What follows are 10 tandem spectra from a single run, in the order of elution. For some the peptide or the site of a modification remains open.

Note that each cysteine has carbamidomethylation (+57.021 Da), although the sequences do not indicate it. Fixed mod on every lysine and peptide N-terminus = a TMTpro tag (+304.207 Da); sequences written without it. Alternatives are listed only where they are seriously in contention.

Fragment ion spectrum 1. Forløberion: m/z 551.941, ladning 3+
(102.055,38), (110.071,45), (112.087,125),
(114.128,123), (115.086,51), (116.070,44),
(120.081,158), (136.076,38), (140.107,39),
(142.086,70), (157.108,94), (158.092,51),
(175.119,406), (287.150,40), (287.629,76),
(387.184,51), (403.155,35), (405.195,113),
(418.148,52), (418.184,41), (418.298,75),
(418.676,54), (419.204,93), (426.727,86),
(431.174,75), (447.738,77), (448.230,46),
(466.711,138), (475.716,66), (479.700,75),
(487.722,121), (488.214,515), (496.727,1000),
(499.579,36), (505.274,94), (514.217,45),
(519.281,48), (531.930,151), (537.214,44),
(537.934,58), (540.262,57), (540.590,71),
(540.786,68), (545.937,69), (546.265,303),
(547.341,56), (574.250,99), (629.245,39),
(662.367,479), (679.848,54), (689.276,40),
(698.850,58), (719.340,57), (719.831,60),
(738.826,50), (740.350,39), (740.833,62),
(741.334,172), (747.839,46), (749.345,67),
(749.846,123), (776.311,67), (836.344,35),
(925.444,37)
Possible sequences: {"LEDFRDY[+79.9663]RR": "99%"}
Intensity explained: 59%; Cleavages seen: 6 of 8; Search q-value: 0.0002; Order not shown by the fragments: F4-R5, Y7-R8
Fragment assignments: 175.119 y1, 574.250 y3, 287.629 y3²⁺, 689.276 y4, 496.727 y6²⁺, 418.298 b1, 547.341 b2, 662.367 b3, 540.786 b6²⁺, 740.350 b8²⁺, 157.108 y1-H2O, 158.092 y1-NH3, 487.722 y6-H2O²⁺, 488.214 y6-NH3²⁺, 519.281 precursor-H3PO4³⁺, 545.937 precursor-H2O³⁺, 546.265 precursor-NH3³⁺, 419.204 DFR internal, 102.055 E immonium, 112.087 R-NH3 immonium, 120.081 F immonium, 136.076 Y immonium

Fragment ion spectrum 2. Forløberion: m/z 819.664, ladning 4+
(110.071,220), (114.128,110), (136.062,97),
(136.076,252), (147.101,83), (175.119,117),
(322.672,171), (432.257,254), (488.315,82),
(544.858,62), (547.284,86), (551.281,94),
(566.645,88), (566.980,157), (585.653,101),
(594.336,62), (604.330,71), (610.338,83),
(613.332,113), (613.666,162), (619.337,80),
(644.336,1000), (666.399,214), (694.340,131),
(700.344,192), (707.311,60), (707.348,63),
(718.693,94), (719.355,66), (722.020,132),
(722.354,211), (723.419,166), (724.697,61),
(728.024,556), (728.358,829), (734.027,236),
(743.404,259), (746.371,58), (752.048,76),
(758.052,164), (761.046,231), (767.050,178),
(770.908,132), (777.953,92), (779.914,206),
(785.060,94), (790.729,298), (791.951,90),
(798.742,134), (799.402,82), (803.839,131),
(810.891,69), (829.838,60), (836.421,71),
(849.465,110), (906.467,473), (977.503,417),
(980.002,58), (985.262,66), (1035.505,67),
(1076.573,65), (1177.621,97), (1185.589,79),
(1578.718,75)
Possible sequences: {"KTHIQDNHDGTY[+79.9663]TVAYVPDVTGR": "98%"}
Intensity explained: 54%; Cleavages seen: 17 of 22; Source protein: Filamin-A (FLNA, P21333); Position in protein: 1593-1615; Order not shown by the fragments: K1-H3, Q5-D6, V20-G22
Fragment assignments: 175.119 y1, 432.257 y4, 547.284 y5, 644.336 y6, 322.672 y6²⁺, 743.404 y7, 906.467 y8, 977.503 y9, 1076.573 y10, 1177.621 y11, 1578.718 y14, 488.315 b3²⁺, 544.858 b4²⁺, 666.399 b6²⁺, 723.419 b7²⁺, 791.951 b8²⁺, 849.465 b9²⁺, 566.645 b9³⁺, 585.653 b10³⁺, 619.337 b11³⁺, 700.344 b12³⁺, 734.027 b13³⁺, 767.050 b14³⁺, 1185.589 b15²⁺, 790.729 b15³⁺, 110.071 H immonium, 136.076 Y immonium, 566.980 b9³⁺ M+1

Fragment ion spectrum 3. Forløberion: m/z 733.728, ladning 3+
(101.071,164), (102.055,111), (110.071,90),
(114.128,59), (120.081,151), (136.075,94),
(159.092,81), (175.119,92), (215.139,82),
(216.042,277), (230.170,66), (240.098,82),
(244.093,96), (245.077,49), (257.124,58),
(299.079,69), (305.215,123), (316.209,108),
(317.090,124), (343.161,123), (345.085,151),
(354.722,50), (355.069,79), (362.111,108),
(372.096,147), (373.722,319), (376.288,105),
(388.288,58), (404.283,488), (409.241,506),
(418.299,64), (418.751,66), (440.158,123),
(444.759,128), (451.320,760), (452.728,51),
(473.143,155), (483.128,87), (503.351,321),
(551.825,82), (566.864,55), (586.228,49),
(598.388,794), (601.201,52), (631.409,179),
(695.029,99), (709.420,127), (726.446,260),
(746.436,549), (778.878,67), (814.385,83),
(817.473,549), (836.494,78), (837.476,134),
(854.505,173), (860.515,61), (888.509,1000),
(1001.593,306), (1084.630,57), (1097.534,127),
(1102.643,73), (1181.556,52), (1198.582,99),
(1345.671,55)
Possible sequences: {"VVQDAALTY[+79.9663]QQFK": "99%"}
Intensity explained: 74%; Cleavages seen: 12 of 12; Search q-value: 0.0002; Source protein: Envoplakin (EVPL, Q92817); Position in protein: 744-756; Order not shown by the fragments: none
Fragment assignments: 451.320 y1, 598.388 y2, 726.446 y3, 854.505 y4, 1097.534 y5, 1198.582 y6, 404.283 b1, 503.351 b2, 631.409 b3, 746.436 b4, 817.473 b5, 888.509 b6, 1001.593 b7, 1102.643 b8, 1345.671 b9, 709.420 y3-NH3, 836.494 y4-H2O, 837.476 y4-NH3, 1181.556 y6-NH3, 1084.630 b8-H2O, 376.288 a1, 860.515 a6, 215.139 LT internal, 244.093 QD internal, 257.124 QQ internal, 317.090 TY[+79.9663]-CO internal, 343.161 VQD internal, 345.085 TY[+79.9663] internal, 372.096 Y[+79.9663]Q internal, 473.143 TY[+79.9663]Q internal, 586.228 LTY[+79.9663]Q internal, 601.201 TY[+79.9663]QQ internal, 101.071 Q immonium, 120.081 F immonium, 136.075 Y immonium, 216.042 Y(ph) immonium, 305.215 cleaved tag

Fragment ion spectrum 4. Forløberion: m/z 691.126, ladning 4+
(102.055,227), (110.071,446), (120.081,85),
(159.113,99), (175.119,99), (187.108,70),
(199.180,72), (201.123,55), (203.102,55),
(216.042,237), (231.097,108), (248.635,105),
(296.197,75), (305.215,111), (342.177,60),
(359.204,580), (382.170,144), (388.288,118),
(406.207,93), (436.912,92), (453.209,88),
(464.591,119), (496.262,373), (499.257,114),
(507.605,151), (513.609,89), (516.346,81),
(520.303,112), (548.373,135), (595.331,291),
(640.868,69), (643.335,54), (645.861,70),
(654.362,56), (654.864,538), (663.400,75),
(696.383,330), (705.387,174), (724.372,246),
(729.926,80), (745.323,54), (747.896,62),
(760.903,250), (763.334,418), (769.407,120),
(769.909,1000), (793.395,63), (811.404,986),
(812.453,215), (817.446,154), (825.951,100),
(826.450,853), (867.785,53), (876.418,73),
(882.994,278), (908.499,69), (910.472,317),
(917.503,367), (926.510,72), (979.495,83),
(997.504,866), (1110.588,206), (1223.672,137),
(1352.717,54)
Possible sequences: {"GTGY[+79.9663]IKTELISVSEVHPSR": "99%"}
Intensity explained: 84%; Cleavages seen: 15 of 18; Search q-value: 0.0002; Source protein: Signal transducer and activator of transcription 1-alpha/beta (STAT1, P42224); Position in protein: 698-716; Order not shown by the fragments: G1-G3, P17-S18
Fragment assignments: 175.119 y1, 359.204 y3, 496.262 y4, 248.635 y4²⁺, 595.331 y5, 724.372 y6, 811.404 y7, 406.207 y7²⁺, 910.472 y8, 997.504 y9, 499.257 y9²⁺, 1110.588 y10, 1223.672 y11, 1352.717 y12, 520.303 b3, 763.334 b4, 876.418 b5, 654.864 b6²⁺, 705.387 b7²⁺, 769.909 b8²⁺, 826.450 b9²⁺, 882.994 b10²⁺, 926.510 b11²⁺, 342.177 y3-NH3, 793.395 y7-H2O, 979.495 y9-H2O, 745.323 b4-H2O, 645.861 b6-H2O²⁺, 696.383 b7-H2O²⁺, 760.903 b8-H2O²⁺, 817.446 b9-H2O²⁺, 917.503 b11-H2O²⁺, 159.113 SV-CO internal, 187.108 SV internal, 201.123 IS internal, 203.102 TE-CO internal, 231.097 TE internal, 453.209 SEVH internal, 663.400 KTE internal, 102.055 E immonium, 110.071 H immonium, 216.042 Y(ph) immonium, 305.215 cleaved tag

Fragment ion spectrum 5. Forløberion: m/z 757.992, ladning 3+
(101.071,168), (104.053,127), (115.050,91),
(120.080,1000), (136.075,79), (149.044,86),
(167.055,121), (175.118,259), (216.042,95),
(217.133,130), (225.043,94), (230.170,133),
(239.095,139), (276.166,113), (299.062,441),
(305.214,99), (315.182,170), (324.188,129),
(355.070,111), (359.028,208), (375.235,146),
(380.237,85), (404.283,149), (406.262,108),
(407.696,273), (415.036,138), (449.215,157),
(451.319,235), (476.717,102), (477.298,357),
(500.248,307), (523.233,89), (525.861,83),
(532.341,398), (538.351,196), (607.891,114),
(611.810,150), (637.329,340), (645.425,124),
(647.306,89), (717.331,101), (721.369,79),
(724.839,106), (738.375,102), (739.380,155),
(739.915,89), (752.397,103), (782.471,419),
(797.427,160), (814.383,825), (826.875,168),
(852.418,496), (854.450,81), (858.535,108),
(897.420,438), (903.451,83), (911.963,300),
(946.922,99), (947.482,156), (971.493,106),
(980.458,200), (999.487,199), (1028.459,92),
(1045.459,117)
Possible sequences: {"TACTNFM[+15.9949]MT[+79.9663]PY[+79.9663]VVTR": "95%", "TACTNFMM[+15.9949]T[+79.9663]PY[+79.9663]VVTR": "5%"}
The doubt is over which residue is modified.
Intensity explained: 45%; Cleavages seen: 11 of 14; Source protein: Mitogen-activated protein kinase 9 (MAPK9, P45984); Position in protein: 175-189; Order not shown by the fragments: M7-T9, Y11-V12
Fragment assignments (top candidate): 175.118 y1, 276.166 y2, 375.235 y3, 717.331 y5, 814.383 y6, 407.696 y6²⁺, 406.262 b1, 477.298 b2, 637.329 b3, 738.375 b4, 852.418 b5, 999.487 b6, 897.420 y7-H3PO4, 449.215 y7-H3PO4²⁺, 1028.459 y8-H3PO4, 971.493 a6, 104.053 M immonium, 120.080 F immonium, 136.075 Y immonium, 216.042 Y(ph) immonium, 305.214 cleaved tag

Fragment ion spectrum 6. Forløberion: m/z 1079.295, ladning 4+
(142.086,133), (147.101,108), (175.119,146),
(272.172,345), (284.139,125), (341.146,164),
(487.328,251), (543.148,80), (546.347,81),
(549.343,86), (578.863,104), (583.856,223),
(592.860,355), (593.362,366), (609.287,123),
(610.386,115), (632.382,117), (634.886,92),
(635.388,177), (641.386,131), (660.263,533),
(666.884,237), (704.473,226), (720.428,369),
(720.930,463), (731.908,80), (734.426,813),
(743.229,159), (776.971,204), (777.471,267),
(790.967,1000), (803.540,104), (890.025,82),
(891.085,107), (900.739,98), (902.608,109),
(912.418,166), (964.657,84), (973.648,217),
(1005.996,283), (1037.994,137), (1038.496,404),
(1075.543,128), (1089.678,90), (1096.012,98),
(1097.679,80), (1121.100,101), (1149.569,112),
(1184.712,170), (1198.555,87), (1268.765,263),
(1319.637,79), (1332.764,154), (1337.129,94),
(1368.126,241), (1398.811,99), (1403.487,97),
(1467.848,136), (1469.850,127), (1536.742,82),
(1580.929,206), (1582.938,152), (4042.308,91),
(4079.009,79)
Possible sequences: {"KSVSSSPWLPQDGFDPSDY[+79.9663]AEPM[+15.9949]DAVVKPR": "85%", "other": "15%"}
Intensity explained: 60%; Cleavages seen: 13 of 29; Source protein: Rho GTPase-activating protein 35 (ARHGAP35, Q9NRY4); Position in protein: 1069-1098; Order not shown by the fragments: K1-S5, P10-D15, P16-E21, P22-D24
Fragment assignments: 175.119 y1, 272.172 y2, 704.473 y3, 803.540 y4, 902.608 y5, 973.648 y6, 487.328 y6²⁺, 1332.764 y9, 666.884 y9²⁺, 1037.994 y15²⁺, 1097.679 b5, 549.343 b5²⁺, 1184.712 b6, 592.860 b6²⁺, 641.386 b7²⁺, 1467.848 b8, 734.426 b8²⁺, 1580.929 b9, 790.967 b9²⁺, 1268.765 y9-CH4SO, 634.886 y9-CH4SO²⁺, 1005.996 y15-CH4SO²⁺, 583.856 b6-H2O²⁺, 632.382 b7-H2O²⁺, 284.139 PW internal, 341.146 PQD internal, 543.148 PSDY[+79.9663] internal, 660.263 PQDGFD internal, 743.229 PSDY[+79.9663]AE internal, 593.362 b6²⁺ M+1

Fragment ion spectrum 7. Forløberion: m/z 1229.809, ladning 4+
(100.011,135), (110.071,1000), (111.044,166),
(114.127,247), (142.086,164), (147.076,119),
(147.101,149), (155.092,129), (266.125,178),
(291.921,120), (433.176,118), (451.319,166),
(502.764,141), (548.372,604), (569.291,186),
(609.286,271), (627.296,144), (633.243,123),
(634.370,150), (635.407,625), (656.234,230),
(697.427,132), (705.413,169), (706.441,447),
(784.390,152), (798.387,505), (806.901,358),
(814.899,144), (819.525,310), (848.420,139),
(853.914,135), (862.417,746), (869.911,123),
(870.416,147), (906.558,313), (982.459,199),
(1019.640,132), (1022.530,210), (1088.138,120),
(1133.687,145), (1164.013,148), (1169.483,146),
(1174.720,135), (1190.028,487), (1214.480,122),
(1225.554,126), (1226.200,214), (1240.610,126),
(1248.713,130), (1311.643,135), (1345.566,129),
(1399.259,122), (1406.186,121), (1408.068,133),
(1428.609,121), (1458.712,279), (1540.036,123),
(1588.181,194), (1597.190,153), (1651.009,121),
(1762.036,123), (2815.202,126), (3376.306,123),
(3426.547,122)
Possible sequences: {"ESLATSEMSAFHQPGPCEDP[+15.9949]SCLTHGDY[+79.9663]YDNLSLASPK": "50%", "ESLATSEMSAFHQP[+15.9949]GPCEDPSCLTHGDY[+79.9663]YDNLSLASPK": "35%", "ESLATSEMSAFHQPGPCEDPSCLTH[+15.9949]GDY[+79.9663]YDNLSLASPK": "15%"}
The doubt is over which residue is modified.
Source protein: LIM domain-containing protein 1 (LIMD1, Q9UGP4); Position in protein: 152-189
Fragment assignments (top candidate): 451.319 y1, 548.372 y2, 635.407 y3, 706.441 y4, 819.525 y5, 906.558 y6, 1019.640 y7, 1133.687 y8, 1248.713 y9, 982.459 y14²⁺, 1597.190 y25²⁺, 1226.200 y29³⁺, 634.370 b3, 705.413 b4, 1022.530 b7, 1240.610 b9, 1311.643 b10, 1458.712 b11, 798.387 b12²⁺, 862.417 b13²⁺, 1190.028 b19²⁺, 1088.138 b27³⁺, 1588.181 y25-H2O²⁺, 1225.554 precursor-NH3⁴⁺, 266.125 HQ internal, 656.234 PGPCED internal, 110.071 H immonium

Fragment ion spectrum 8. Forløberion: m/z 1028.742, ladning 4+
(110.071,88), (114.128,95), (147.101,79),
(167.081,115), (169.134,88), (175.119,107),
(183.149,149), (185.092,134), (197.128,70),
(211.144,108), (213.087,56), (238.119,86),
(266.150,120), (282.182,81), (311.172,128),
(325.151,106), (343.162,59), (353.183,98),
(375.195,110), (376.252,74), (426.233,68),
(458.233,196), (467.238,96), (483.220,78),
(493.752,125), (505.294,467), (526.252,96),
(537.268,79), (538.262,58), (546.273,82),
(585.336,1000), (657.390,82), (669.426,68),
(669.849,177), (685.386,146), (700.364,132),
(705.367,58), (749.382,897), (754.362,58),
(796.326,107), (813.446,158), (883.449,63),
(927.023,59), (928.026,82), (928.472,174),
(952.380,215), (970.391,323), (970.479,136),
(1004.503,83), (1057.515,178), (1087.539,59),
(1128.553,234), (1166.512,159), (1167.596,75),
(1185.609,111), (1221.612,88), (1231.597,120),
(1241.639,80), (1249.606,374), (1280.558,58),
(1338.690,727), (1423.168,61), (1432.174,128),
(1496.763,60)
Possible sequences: {"AEPM[+15.9949]PSASSAPPASSLY[+79.9663]SSPVNSSAPLAEDIDPELAR": "70%", "AEPM[+15.9949]PSASSAPPASSLYSS[+79.9663]PVNSSAPLAEDIDPELAR": "10%", "other": "20%"}
The doubt is over which residue is modified.
Fragment assignments (top candidate): 175.119 y1, 585.336 y5, 700.364 y6, 813.446 y7, 928.472 y8, 1057.515 y9, 1128.553 y10, 1241.639 y11, 1338.690 y12, 669.849 y12²⁺, 705.367 y13²⁺, 1496.763 y14, 1432.174 y27²⁺, 376.252 b1, 505.294 b2, 749.382 b4, 1004.503 b7, 1249.606 b10, 1423.168 y27-H2O²⁺, 685.386 b4-CH4SO, 1185.609 b10-CH4SO, 1231.597 b10-H2O, 1221.612 a10, 167.081 PS-H2O internal, 169.134 PV-CO internal, 183.149 PL-CO internal, 185.092 PS internal, 197.128 PV internal, 211.144 PL internal, 213.087 DP internal, 266.150 APP internal, 282.182 APL internal, 311.172 PVN internal, 343.162 PSAS internal, 353.183 SAPP internal, 526.252 PLAED internal

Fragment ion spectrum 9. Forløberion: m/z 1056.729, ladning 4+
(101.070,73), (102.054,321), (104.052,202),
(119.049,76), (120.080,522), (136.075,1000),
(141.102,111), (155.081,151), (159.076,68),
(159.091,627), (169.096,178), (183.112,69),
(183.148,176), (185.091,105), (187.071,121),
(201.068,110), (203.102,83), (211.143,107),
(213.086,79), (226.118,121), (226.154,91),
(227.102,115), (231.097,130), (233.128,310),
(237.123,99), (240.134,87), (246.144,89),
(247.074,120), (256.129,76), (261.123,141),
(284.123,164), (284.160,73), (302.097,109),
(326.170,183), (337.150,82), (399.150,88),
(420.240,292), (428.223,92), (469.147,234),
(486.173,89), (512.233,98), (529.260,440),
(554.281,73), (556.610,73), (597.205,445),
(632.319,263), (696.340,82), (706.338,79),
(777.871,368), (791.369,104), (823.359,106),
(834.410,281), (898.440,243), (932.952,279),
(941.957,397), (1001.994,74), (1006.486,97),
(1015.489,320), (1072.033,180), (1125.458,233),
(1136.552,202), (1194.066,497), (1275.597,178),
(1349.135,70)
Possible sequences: {"DPDERPTFEYIQSFLEDYFTATEPQY[+79.9663]QPGENL": "99%"}
Intensity explained: 69%; Cleavages seen: 16 of 31; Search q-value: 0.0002; Source protein: Tyrosine-protein kinase Yes (YES1, P07947); Position in protein: 512-543; Order not shown by the fragments: P2-D3, E4-E9, T20-E23, P24-Q27, P28-E30, N31-L32
Fragment assignments: 246.144 y2, 529.260 y5, 1125.458 y9, 420.240 b1, 632.319 b3, 696.340 b9²⁺, 777.871 b10²⁺, 834.410 b11²⁺, 898.440 b12²⁺, 941.957 b13²⁺, 1015.489 b14²⁺, 1072.033 b15²⁺, 1136.552 b16²⁺, 1194.066 b17²⁺, 1275.597 b18²⁺, 1349.135 b19²⁺, 512.233 y5-NH3, 932.952 b13-H2O²⁺, 1006.486 b14-H2O²⁺, 155.081 PG internal, 159.076 GE-CO internal, 185.091 PD-CO internal, 187.071 GE internal, 203.102 TE-CO internal, 213.086 PD internal, 226.118 PQ internal, 227.102 EP internal, 231.097 TE internal, 284.123 PGE internal, 469.147 PQY[+79.9663] internal, 597.205 PQY[+79.9663]Q internal, 101.070 Q immonium, 102.054 E immonium, 120.080 F immonium, 136.075 Y immonium

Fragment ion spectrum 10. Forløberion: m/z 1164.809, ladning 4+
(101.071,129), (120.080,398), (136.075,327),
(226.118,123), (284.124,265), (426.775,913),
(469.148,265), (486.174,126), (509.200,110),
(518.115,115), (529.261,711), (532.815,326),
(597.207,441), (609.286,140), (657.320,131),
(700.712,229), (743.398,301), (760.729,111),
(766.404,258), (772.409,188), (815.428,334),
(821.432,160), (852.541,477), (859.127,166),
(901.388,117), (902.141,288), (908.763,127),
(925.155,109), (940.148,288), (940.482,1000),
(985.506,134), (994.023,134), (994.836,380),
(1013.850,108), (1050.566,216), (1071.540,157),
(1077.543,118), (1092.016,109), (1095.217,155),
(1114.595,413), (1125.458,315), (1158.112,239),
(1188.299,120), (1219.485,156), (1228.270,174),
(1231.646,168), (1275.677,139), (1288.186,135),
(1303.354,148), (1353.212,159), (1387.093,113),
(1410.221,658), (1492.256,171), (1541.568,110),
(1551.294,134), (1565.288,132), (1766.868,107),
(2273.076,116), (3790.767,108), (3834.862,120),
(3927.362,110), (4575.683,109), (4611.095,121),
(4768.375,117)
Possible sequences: {"KDPDERPTFEYIQSFLEDYFTATEPQY[+79.9663]QPGENL": "99%"}
Intensity explained: 68%; Cleavages seen: 16 of 32; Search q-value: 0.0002; Source protein: Tyrosine-protein kinase Yes (YES1, P07947); Position in protein: 511-543; Order not shown by the fragments: K1-D2, P3-D4, E5-Y11, A22-E24, P25-Y27, P29-L33
Fragment assignments: 529.261 y5, 657.320 y6, 1125.458 y9, 852.541 b2, 426.775 b2²⁺, 532.815 b4²⁺, 994.023 b11²⁺, 1050.566 b12²⁺, 700.712 b12³⁺, 1114.595 b13²⁺, 743.398 b13³⁺, 1158.112 b14²⁺, 772.409 b14³⁺, 1231.646 b15²⁺, 821.432 b15³⁺, 1288.186 b16²⁺, 859.127 b16³⁺, 902.141 b17³⁺, 1410.221 b18²⁺, 940.482 b18³⁺, 994.836 b19³⁺, 1565.288 b20²⁺, 1077.543 b21³⁺, 985.506 b11-NH3²⁺, 226.118 PQ internal, 284.124 PGE internal, 469.148 PQY[+79.9663] internal, 597.207 PQY[+79.9663]Q internal, 101.071 Q immonium, 120.080 F immonium, 136.075 Y immonium

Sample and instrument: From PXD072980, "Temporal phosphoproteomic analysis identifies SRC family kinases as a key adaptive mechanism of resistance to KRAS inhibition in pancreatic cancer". The material is from Homo sapiens. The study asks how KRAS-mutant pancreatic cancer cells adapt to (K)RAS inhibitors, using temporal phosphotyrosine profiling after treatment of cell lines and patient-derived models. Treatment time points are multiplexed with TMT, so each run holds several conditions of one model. Tryptic peptides TMT-labelled and pooled; phosphotyrosine immunoprecipitation (4G10, PT66) then Fe-NTA cleanup; C18 capillary nanoLC, DDA on Orbitrap Exploris 480; crude total peptides run on Q Exactive Plus for channel normalisation. Digested with trypsin. Which instrument and fragmentation? Orbitrap Exploris 480 and HCD.